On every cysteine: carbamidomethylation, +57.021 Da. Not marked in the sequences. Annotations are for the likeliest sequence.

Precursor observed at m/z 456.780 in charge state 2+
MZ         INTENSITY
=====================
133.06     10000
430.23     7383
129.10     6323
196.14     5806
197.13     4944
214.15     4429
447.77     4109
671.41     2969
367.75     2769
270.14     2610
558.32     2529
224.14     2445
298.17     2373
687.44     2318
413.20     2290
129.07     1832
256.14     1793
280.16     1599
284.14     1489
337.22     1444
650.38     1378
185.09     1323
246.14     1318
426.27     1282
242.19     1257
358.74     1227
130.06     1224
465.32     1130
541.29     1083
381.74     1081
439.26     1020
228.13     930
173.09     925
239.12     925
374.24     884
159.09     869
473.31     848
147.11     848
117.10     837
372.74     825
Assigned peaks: 133.06 y1+; 246.14 y2+; 430.23 y4+; 558.32 y5+; 671.41 y6+; 228.13 y2-H2O+; 413.20 y4-NH3+; 541.29 y5-NH3+; 224.14 b2-H2O+; 337.22 b3-H2O+; 465.32 b4-H2O+; 650.38 b6-NH3+; 381.74 b7-H2O++; 214.15 a2+; 447.77 p-H2O++; 185.09 internal-PS; 242.19 internal-LK; 280.16 internal-PSL-H2O; 298.17 internal-PSL; 426.27 internal-LKPS
What it could be:
1) QILKPSLN [99%]
Mods: none; Formula: C41H73N11O12; Calculated monoisotopic mass: 911.5440 Da; Cleavages seen: 5 of 7; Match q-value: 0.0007; Protein: Guanylate cyclase (LOC116296150, A0A6P8HXB2); Location: 557-564; Precursor neutral mass: 911.545 Da; Order not shown by the fragments: Q1-I2, P5-S6

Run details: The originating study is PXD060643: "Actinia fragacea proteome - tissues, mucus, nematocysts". Sample from Actinia fragacea. Sample details: extract: SDT buffer protein extract, trypsin digest. The digest was prepared with trypsin. Spectra were acquired on Q Exactive HF.